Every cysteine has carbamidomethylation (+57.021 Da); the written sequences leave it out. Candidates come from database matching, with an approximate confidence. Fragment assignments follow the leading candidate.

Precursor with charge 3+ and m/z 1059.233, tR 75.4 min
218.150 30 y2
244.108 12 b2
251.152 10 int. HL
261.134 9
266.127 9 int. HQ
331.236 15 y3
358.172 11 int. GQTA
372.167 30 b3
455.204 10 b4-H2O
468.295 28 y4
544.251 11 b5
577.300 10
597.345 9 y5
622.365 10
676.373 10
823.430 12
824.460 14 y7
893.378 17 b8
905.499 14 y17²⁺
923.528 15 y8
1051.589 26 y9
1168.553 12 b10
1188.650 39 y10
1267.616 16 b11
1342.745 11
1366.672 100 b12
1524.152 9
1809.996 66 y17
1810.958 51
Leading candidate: WGQTAFSDFKVVPPGTGIVHQVNIEHLAK
P(correct): 98%
Molecular formula: C147H223N39O40
Calculated mass: 3174.6615 Da
Share of listed intensity explained: 80%
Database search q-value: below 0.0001
Precursor neutral mass: 3174.677 Da
Order not shown by the fragments: W1-G2, T4-A5, F6-D8, F9-K10, P13-V19, N23-I24, A28-K29

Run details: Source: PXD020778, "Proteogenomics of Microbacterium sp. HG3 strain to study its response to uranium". The sample derives from Microbacterium sp. Recorded for this sample: strain: HG3. The digestion used trypsin. What were the spectra measured on? Q Exactive HF.